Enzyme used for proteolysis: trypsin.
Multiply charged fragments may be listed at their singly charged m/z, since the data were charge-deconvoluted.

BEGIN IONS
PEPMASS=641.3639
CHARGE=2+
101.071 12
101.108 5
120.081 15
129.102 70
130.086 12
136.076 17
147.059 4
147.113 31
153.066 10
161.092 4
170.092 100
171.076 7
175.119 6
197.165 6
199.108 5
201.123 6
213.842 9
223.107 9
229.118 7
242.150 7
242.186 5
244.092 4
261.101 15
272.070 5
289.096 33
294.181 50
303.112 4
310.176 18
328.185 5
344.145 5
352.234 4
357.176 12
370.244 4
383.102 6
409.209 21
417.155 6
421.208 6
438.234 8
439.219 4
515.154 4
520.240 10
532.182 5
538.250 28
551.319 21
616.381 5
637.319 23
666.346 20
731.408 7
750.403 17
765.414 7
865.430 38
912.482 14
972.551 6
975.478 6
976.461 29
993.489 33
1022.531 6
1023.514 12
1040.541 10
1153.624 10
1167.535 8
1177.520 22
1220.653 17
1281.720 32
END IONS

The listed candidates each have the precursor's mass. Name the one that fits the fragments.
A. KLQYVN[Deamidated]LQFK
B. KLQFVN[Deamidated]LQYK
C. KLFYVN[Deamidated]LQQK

Choice B, KLQFVN[Deamidated]LQYK.

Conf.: very strong
Matched peaks:
129.102 → y1-H2O+
1281.720 → precursor+
147.113 → y1+
551.319 → y4+
666.346 → y5+
310.176 → y2+
136.076 → immonium Y
120.081 → immonium F
912.482 → y7+
1023.514 → y8-NH3+
101.071 → immonium Q
130.086 → y1-NH3+
357.176 → internal-N[Deamidated]LQ
520.240 → internal-N[Deamidated]LQY
1040.541 → y8+
1153.624 → y9+
438.234 → y3+
731.408 → b6+
765.414 → y6+
421.208 → y3-NH3+
972.551 → b8+
616.381 → b5+
328.185 → internal-VN[Deamidated]L
101.108 → a1+
242.186 → b2+
352.234 → b3-H2O+
370.244 → b3+